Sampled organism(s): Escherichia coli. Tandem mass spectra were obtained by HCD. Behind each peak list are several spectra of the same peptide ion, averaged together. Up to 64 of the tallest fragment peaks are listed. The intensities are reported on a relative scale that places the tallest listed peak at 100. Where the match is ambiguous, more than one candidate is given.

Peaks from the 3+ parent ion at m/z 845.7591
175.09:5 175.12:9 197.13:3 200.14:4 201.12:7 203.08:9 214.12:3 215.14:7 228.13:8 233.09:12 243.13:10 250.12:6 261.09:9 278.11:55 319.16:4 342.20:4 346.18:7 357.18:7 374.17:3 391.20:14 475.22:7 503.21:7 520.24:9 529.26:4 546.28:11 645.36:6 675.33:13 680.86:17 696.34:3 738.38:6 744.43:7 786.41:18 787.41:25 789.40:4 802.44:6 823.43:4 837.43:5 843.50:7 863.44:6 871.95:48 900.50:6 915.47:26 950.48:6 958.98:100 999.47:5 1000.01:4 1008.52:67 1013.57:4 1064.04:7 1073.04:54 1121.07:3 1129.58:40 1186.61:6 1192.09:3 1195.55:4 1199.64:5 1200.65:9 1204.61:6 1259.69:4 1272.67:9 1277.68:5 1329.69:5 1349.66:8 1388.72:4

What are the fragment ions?
  175.12 y1
  1204.61 y10
  680.86 y11^2
  738.38 y12^2
  823.43 y14^2
  871.95 y15^2
  915.47 y16^2
  958.98 y17^2
  1008.52 y18^2
  1073.04 y19^2
  1129.58 y20^2
  1186.61 y21^2
  278.11 b2
  391.20 b3
  520.24 b4
  1064.04 b19^2
  863.44 y15-NH3^2
  950.48 y17-NH3^2
  1000.01 y18-NH3^2
  1121.07 y20-NH3^2
  261.09 b2-NH3
  374.17 b3-NH3
  503.21 b4-NH3
  250.12 a2
  200.14 internal NL-CO
  215.14 internal LE-CO
  228.13 internal NL
  243.13 internal LE
  342.20 internal LEV
  357.18 internal NLE

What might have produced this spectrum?
YNLEVSSPGLDRPLFTAEHYAR [high, 99%]

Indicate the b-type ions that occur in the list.
b2, b3, b4 and b19.

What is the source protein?
Ribosome maturation factor RimP (rimP, P0A8A8), residues 72 to 93.

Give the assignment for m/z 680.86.
The ion observed at m/z 680.86 is y11^2. It represents the last 11 residues (RPLFTAEHYAR), charge 2+.